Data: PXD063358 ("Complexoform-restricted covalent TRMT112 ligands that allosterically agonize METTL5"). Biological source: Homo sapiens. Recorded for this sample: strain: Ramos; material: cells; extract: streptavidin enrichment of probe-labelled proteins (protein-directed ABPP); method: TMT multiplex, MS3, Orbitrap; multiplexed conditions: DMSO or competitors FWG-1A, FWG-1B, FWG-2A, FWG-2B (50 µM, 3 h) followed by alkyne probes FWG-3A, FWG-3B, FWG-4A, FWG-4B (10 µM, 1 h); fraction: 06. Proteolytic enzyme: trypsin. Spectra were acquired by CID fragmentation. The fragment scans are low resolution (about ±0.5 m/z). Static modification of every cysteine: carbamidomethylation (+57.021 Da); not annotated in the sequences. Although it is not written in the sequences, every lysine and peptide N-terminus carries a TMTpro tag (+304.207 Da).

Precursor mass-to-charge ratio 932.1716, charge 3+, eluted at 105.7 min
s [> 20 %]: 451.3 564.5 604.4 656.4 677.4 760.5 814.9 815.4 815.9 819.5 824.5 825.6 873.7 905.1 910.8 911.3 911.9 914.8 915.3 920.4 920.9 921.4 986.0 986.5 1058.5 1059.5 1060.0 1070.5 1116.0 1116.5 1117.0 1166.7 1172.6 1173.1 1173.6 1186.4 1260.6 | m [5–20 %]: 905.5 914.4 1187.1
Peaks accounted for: 451.3: y1 | 1173.1: b18^2 | 986.5: b15^2 | 1116.5: b17^2 | 564.5: y2 | 824.5: y4 | 1060.0: b16^2 | 656.4: b3 | 814.9: b12^2 | 677.4: y3 | 1070.5: y16^2 | 825.6: y4 13C | 1166.7: y7
Best candidate: ITHPNFNGNTLDNDIM[Oxidation]LIK (confidence 90%)
Elemental formula: C111[13C]14H202N28[15N]4O37S | Theoretical neutral mass: 2793.4980 Da | Precursor neutral mass: 2793.493 Da | Residues whose order the peaks leave open: I1-H3, P4-D12, N13-I15